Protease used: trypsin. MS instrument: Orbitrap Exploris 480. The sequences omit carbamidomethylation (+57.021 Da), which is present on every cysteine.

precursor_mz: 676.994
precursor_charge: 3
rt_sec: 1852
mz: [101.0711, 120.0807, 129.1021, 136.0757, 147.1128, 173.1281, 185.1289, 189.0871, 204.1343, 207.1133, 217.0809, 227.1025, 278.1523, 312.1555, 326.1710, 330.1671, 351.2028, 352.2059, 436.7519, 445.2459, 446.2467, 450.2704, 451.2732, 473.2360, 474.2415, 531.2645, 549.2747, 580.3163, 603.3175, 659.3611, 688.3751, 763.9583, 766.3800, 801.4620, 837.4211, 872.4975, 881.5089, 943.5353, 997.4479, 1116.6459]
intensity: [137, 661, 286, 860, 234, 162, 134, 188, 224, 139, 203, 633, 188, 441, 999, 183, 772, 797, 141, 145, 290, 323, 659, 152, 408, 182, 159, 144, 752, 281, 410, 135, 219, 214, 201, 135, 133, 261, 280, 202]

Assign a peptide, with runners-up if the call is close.
1. DTILSINFQCAYPLDMK | 99%

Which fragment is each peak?
326.1710 is int. PLD, 136.0757 is imm Y, 603.3175 is y5, 120.0807 is imm F, 312.1555 is b3-H2O, 129.1021 is y1-H2O, 997.4479 is y8, 147.1128 is y1, 766.3800 is y6, 217.0809 is b2, 837.4211 is y7, 189.0871 is a2, 278.1523 is y2, 330.1671 is b3, 445.2459 is int. AYPL, 101.0711 is imm Q

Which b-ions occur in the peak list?
b2 and b3.

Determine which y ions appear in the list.
y1, y2, y5, y6, y7 and y8.

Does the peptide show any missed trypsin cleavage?
None.